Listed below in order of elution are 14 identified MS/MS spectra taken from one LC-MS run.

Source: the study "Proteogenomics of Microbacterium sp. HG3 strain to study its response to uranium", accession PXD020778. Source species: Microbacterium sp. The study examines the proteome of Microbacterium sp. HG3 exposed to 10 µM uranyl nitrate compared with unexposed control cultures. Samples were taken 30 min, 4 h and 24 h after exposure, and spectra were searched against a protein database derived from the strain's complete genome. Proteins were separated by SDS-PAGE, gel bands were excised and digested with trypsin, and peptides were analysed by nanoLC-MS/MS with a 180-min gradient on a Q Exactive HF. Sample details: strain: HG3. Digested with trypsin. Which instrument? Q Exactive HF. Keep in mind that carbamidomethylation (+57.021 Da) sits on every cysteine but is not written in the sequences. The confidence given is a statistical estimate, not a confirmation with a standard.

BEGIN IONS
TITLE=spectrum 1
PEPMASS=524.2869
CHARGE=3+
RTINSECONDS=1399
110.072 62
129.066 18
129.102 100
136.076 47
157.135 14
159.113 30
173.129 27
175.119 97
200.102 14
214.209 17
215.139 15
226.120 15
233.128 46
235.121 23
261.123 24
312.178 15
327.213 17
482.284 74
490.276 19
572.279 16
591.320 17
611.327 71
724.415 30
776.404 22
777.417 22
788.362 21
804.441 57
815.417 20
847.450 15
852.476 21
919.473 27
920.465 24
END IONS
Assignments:
- 110.072: immonium H
- 129.066: int. GA
- 136.076: immonium Y
- 175.119: y1
- 233.128: y4-NH3 2+
- 312.178: y2
- 327.213: b3
- 482.284: y4
- 490.276: b4
- 591.320: b5
- 611.327: y5
- 724.415: y6
- 776.404: b7
- 847.450: b8
- 852.476: y8
Likeliest peptide: RVAYTQGALEGLHR (prob. 0.99)
Intensity explained: 55% | Order not shown by the fragments: R1-A3, G11-L12

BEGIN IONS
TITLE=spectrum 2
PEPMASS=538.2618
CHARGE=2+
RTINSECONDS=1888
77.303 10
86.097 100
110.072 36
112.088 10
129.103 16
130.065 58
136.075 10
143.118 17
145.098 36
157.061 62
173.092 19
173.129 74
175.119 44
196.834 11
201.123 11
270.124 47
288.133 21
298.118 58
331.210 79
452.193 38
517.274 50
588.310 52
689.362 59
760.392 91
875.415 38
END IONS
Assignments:
- 112.088: immonium R-NH3
- 145.098: int. AT-CO
- 173.092: int. AT
- 175.119: y1
- 288.133: a2
- 298.118: b2-H2O
- 331.210: y3
- 517.274: y5
- 588.310: y6
- 689.362: y7
- 760.392: y8
Likeliest peptide: EWATAADGVR (prob. 0.99)
Intensity explained: 50% | Order not shown by the fragments: E1-W2, A6-D7, G8-V9

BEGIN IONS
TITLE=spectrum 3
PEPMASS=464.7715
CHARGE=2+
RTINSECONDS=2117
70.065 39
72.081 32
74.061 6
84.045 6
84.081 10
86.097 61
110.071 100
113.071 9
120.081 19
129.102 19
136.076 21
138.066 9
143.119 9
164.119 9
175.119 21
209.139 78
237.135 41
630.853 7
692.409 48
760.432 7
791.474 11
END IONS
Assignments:
- 72.081: immonium V
- 86.097: immonium L/I
- 110.071: immonium H
- 120.081: immonium F
- 175.119: y1
- 209.139: a2
- 237.135: b2
- 692.409: y6
- 791.474: y7
Likeliest peptide: HVFLSIGR (prob. 0.90)
Intensity explained: 73% | Order not shown by the fragments: F3-G7

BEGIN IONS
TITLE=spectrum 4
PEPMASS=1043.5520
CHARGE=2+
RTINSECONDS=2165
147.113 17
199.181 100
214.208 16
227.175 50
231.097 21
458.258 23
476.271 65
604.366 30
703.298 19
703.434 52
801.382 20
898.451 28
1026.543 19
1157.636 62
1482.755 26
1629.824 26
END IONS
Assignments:
- 147.113: y1
- 199.181: a2
- 227.175: b2
- 231.097: int. TE
- 458.258: y4-H2O
- 476.271: y4
- 604.366: y5
- 703.434: y6
- 1026.543: y9-H2O
- 1157.636: y10
- 1629.824: y14
Likeliest peptide: LITENDDKLPEDVKTEVK (prob. 0.90)
Intensity explained: 81% | Order not shown by the fragments: T3-E4, N5-K8, L9-D12, T15-V17

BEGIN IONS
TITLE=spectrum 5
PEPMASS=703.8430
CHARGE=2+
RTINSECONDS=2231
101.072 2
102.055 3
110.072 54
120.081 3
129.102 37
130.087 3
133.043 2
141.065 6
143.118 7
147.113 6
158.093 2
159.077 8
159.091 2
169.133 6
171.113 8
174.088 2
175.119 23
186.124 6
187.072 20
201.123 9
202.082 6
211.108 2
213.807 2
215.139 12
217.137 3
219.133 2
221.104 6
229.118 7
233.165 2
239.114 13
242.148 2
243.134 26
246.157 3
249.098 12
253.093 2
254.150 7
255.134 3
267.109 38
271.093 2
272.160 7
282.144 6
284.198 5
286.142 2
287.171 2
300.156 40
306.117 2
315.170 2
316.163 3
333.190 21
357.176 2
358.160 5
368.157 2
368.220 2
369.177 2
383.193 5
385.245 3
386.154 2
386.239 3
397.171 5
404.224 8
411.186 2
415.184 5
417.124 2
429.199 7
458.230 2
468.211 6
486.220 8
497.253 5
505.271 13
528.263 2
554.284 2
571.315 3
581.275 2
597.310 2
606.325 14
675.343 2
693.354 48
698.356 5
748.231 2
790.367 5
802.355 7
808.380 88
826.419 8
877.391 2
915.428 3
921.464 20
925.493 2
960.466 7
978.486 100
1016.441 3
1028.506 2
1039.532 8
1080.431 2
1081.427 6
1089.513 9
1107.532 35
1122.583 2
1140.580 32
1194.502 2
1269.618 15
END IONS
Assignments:
- 102.055: immonium E
- 143.118: int. GL-CO
- 158.093: y1-NH3
- 159.077: a2
- 171.113: int. GL
- 175.119: y1
- 187.072: b2
- 201.123: int. DL-CO
- 215.139: int. LE-CO
- 229.118: int. DL
- 243.134: int. LE
- 246.157: y2
- 272.160: a3
- 282.144: b3-H2O
- 286.142: int. GLD
- 300.156: b3
- 316.163: y3-NH3
- 333.190: y3
- 358.160: int. DLE
- 404.224: y4
- 411.186: b4-H2O
- 415.184: int. DLEG
- 429.199: b4
- 468.211: b5-H2O
- 486.220: b5
- 505.271: y5
- 606.325: y6
- 675.343: y7-H2O
- 693.354: y7
- 790.367: y8-H2O
- 808.380: y8
- 921.464: y9
- 978.486: y10
- 1089.513: y11-H2O
- 1107.532: y11
Likeliest peptide: ADLEGLDSTTASAR (prob. 0.99)
Intensity explained: 60% | Order not shown by the fragments: A1-D2
Probable second peptide in the scan: HETNVQTFFQR (2+), giving b2 267.109, b3 368.157, y6 826.419, y7 925.493, y8 1039.532, y9 1140.580, y10 1269.618

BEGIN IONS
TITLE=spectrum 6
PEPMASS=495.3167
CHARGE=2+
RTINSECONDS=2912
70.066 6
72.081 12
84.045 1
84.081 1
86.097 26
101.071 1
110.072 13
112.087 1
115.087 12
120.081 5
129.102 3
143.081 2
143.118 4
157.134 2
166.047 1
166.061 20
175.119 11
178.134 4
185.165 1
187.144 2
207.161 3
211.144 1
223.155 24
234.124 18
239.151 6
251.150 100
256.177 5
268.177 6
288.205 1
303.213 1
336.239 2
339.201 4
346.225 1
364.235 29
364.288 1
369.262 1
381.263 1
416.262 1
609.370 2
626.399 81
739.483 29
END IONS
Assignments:
- 70.066: immonium P
- 84.045: immonium Q-NH3
- 86.097: immonium L/I
- 101.071: immonium Q
- 110.072: immonium H
- 112.087: immonium R-NH3
- 175.119: y1
- 211.144: int. IP
- 223.155: a2
- 251.150: b2
- 288.205: y2
- 336.239: a3
- 339.201: int. PIQ
- 346.225: b3-H2O
- 364.235: b3
- 416.262: y3
- 609.370: y5-NH3
- 626.399: y5
- 739.483: y6
Likeliest peptide: LHIPIQLR (prob. 0.99)
Intensity explained: 75% | Order not shown by the fragments: L1-H2, P4-I5

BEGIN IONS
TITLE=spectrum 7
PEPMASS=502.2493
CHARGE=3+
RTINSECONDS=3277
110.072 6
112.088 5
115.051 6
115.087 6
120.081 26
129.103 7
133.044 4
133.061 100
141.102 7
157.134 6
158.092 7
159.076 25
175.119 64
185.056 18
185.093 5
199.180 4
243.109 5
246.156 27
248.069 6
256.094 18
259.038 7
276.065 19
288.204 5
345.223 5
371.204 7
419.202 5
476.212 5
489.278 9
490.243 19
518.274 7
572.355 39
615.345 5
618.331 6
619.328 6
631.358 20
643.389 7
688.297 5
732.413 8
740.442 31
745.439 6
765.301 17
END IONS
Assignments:
- 112.088: immonium R-NH3
- 120.081: immonium F
- 133.044: immonium C(cam)
- 158.092: y1-NH3
- 175.119: y1
- 243.109: int. AGN
- 248.069: a2
- 276.065: b2
- 288.204: y2
- 419.202: int. FRD
- 490.243: int. AFRD
- 572.355: y5
- 615.345: y11 2+
- 643.389: y6
- 740.442: y7
- 765.301: b6
Likeliest peptide: DCAFRDPAGNLLR (prob. 0.99)
Intensity explained: 45% | Order not shown by the fragments: D1-C2, A3-D6, G9-L11
Probable second peptide in the scan: RVDFLIAPDDDAR (3+), giving y2 246.156, b3 371.204, y4 476.212, b4 518.274, b5 631.358

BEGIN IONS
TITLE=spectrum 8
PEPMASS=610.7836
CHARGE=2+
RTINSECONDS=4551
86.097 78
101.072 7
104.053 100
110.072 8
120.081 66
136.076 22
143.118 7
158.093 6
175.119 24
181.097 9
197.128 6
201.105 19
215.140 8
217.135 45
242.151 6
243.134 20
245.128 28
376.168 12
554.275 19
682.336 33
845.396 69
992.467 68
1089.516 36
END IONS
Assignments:
- 101.072: immonium Q
- 104.053: immonium M
- 120.081: immonium F
- 136.076: immonium Y
- 158.093: y1-NH3
- 175.119: y1
- 201.105: a2
- 217.135: int. PF-CO
- 245.128: int. PF
- 376.168: b3
- 554.275: y4
- 682.336: y5
- 845.396: y6
- 992.467: y7
- 1089.516: y8
Likeliest peptide: MPFYQTFMR (prob. 0.99)
Intensity explained: 80% | Order not shown by the fragments: T6-M8

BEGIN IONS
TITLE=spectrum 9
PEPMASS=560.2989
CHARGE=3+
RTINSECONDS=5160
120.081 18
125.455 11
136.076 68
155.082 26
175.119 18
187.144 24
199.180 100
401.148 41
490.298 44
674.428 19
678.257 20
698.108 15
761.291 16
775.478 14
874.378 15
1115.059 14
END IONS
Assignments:
- 136.076: immonium Y
- 155.082: int. PG
- 175.119: y1
- 199.180: a2
- 401.148: int. PGMD
- 490.298: y4
- 674.428: y6
- 775.478: y7
Likeliest peptide: LIPGMDGGYTIATLTR (prob. 0.90)
Intensity explained: 71% | Order not shown by the fragments: L1-Y9, I11-A12, T13-T15

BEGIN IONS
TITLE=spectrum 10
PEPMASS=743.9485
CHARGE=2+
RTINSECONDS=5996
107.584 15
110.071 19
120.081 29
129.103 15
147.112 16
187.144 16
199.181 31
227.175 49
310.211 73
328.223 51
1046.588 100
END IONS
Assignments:
- 129.103: y1-H2O
- 147.112: y1
- 199.181: a2
- 227.175: b2
- 310.211: b3-H2O
- 328.223: b3
- 1046.588: y10
Likeliest peptide: LLTLPEGAVGYLLK (prob. 0.90)
Intensity explained: 81% | Order not shown by the fragments: P5-L13

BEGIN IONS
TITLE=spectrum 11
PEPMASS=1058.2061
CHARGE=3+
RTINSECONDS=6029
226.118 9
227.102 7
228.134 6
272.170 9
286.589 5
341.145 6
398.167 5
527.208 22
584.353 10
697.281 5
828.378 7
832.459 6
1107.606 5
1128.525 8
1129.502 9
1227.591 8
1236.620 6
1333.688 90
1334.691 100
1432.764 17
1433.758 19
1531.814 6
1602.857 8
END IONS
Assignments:
- 226.118: int. PQ
- 227.102: int. PE
- 228.134: int. QV
- 272.170: y2
- 341.145: b3
- 398.167: b4
- 527.208: b5
- 584.353: y5
- 697.281: b7-H2O
- 828.378: b8
- 832.459: y7
- 1107.606: y9
- 1128.525: b11
- 1227.591: b12
- 1236.620: y10
- 1333.688: y11
- 1334.691: y11 isotope
- 1432.764: y12
- 1433.758: y12 isotope
- 1531.814: y13
- 1602.857: y14
Likeliest peptide: DPQGESTITAQVIDDAVVPEFQFTPSKPR (prob. 0.90)
Intensity explained: 96% | Order not shown by the fragments: D1-Q3, S6-I8, T9-Q11, I13-D15, F21-Q22, F23-T24, P25-K27, P28-R29

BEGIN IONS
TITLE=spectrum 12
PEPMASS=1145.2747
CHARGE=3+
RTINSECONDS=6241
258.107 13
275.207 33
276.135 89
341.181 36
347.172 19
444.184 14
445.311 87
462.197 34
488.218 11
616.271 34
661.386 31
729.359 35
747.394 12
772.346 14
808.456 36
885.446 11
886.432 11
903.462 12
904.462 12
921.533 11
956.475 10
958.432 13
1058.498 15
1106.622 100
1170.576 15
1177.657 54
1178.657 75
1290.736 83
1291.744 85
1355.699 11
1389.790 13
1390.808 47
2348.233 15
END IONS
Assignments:
- 258.107: int. AAD
- 275.207: y2
- 276.135: b3
- 341.181: int. PDK
- 347.172: b4
- 444.184: b5-H2O
- 445.311: y4
- 462.197: b5
- 616.271: b7-H2O
- 661.386: y6
- 729.359: b8-H2O
- 808.456: y7
- 885.446: b10-H2O
- 903.462: b10
- 904.462: b10 isotope
- 921.533: y8
- 956.475: b11-H2O
- 1106.622: y10
- 1177.657: y11
- 1178.657: y11 isotope
- 1290.736: y12
- 1291.744: y12 isotope
- 1389.790: y13
Likeliest peptide: GFAADATIGVALPDKTSENWVLAGQLFTDGLKK (prob. 0.90)
Intensity explained: 85% | Order not shown by the fragments: G1-A3, A6-V10, A11-W20, G24-Q25, T28-D29, G30-L31

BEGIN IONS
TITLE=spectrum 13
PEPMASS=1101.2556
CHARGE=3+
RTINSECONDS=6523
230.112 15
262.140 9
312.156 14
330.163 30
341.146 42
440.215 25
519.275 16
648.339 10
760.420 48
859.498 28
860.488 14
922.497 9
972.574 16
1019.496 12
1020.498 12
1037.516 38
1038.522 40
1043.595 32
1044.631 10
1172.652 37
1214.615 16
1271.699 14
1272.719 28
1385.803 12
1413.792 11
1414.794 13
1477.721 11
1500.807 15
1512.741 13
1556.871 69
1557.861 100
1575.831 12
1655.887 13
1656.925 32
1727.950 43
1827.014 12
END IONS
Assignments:
- 262.140: y2
- 312.156: b3-H2O
- 330.163: b3
- 341.146: int. PNE
- 440.215: int. PNEV
- 519.275: y4
- 760.420: y6
- 859.498: y7
- 922.497: b8
- 972.574: y8
- 1019.496: b9-H2O
- 1020.498: b9-NH3
- 1037.516: b9
- 1038.522: b9 isotope
- 1043.595: y9
- 1172.652: y10
- 1271.699: y11
- 1556.871: y14
- 1557.861: y14 isotope
- 1575.831: b14
Likeliest peptide: ELSIKHDVDPNEVVAVGDLVEALVLQKEDK (prob. 0.90)
Intensity explained: 69% | Order not shown by the fragments: E1-S3, I4-V8, P10-V14, A15-V16, G17-L19, L25-Q26, K27-E28, D29-K30

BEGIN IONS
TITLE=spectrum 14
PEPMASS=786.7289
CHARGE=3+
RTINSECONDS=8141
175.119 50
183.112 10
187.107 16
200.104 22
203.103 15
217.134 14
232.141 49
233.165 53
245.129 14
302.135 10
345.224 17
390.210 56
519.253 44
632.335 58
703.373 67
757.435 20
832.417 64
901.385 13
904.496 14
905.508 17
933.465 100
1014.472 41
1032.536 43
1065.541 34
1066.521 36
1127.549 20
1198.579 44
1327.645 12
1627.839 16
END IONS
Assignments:
- 175.119: y1
- 200.104: int. AQ
- 233.165: a2
- 302.135: int. TEA
- 390.210: y3
- 519.253: y4
- 632.335: y5
- 703.373: y6
- 832.417: y7
- 901.385: b7
- 933.465: y8
- 1014.472: b8
- 1032.536: y9
- 1127.549: b9
Likeliest peptide: FIDSWHDLLAQVTEALESQR (prob. 0.99)
Intensity explained: 66% | Order not shown by the fragments: F1-D7, A10-Q11, S18-Q19